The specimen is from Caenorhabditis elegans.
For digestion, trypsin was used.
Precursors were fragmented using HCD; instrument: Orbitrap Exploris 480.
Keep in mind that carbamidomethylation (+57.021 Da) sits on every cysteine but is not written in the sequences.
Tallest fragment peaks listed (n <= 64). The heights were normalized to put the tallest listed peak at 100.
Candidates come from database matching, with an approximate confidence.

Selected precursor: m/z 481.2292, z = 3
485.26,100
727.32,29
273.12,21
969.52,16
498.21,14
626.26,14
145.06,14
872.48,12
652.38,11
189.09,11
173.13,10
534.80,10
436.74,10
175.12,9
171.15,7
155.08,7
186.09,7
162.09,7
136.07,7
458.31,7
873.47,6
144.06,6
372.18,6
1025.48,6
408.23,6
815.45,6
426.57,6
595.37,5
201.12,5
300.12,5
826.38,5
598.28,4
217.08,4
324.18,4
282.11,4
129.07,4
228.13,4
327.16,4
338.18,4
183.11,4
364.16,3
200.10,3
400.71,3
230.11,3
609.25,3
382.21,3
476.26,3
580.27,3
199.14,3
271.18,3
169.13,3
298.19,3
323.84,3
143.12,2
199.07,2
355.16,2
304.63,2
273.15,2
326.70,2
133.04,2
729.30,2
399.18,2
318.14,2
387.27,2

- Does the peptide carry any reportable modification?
  No modifications to list.

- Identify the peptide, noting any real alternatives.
  #1 DTTVAGAVTQCYR, probability 99%

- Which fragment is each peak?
  m/z 175.12: y1+ +R
m/z 338.18: y2+ +Y
m/z 498.21: y3+ +C
m/z 626.26: y4+ +Q
m/z 727.32: y5+ +T
m/z 364.16: y5++
m/z 826.38: y6+ +V
m/z 1025.48: y9+ +AGA
m/z 217.08: b2+ +DT
m/z 609.25: y4-NH3+
m/z 355.16: y5-H2O++
m/z 199.07: b2-H2O+
m/z 300.12: b3-H2O+
m/z 399.18: b4-H2O+
m/z 598.28: b7-H2O+
m/z 189.09: a2+
m/z 200.10: internal-AGA
m/z 228.13: internal-VAG
m/z 133.04: immonium C(cam)
m/z 136.07: immonium Y